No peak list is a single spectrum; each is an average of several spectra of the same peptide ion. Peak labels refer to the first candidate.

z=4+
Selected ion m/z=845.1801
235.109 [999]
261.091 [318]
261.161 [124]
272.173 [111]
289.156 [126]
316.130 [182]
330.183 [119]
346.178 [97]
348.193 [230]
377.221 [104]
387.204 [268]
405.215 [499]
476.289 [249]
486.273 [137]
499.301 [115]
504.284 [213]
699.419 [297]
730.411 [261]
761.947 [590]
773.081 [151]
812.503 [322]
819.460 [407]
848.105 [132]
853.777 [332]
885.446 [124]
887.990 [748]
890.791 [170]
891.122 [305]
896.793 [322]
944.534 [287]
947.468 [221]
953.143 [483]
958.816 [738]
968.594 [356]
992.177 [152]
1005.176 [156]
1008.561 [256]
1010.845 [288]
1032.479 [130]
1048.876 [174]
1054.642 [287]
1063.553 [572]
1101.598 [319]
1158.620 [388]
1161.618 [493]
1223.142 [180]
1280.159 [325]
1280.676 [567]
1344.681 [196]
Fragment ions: 272.173 [y2 +PR], 499.301 [y4 +NL], 699.419 [y6 +SL], 812.503 [y7 +I], 968.594 [y9 +GV], 761.947 [y14²⁺], 819.460 [y15²⁺ +D], 887.990 [y16²⁺ +H], 944.534 [y17²⁺ +I], 1008.561 [y18²⁺ +Q], 1101.598 [y20²⁺ +GE], 1158.620 [y21²⁺ +N], 1223.142 [y22²⁺ +E], 1280.159 [y23²⁺ +N], 853.777 [y23³⁺], 1344.681 [y24²⁺ +E], 896.793 [y24³⁺], 958.816 [y25³⁺ +W], 1010.845 [y27³⁺ +GV], 235.109 [b2 +SF], 348.193 [b3 +L], 405.215 [b4 +G], 504.284 [b5 +V], 476.289 [y9-NH3²⁺], 330.183 [b3-H2O], 387.204 [b4-H2O], 486.273 [b5-H2O], 377.221 [a4], 261.161 [internal FL], 316.130 [internal WE], 1280.676 [y23²⁺ iso1]
Best match: SFLGVWENENGEQIHDGRNNLGVISLNLPR, 99%
Modifications: none
Formula: C147H229N45O47
Matched intensity: 70%
Protein match: Anaerobic ribonucleoside-triphosphate reductase (nrdD, P28903)
Organism: Escherichia coli
Order taken from the database: S1-F2, G11-E12, G17-L21, G22-V23, S25-L26, N27-L28, P29-R30

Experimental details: Species: Escherichia coli. Method used for fragmentation: HCD.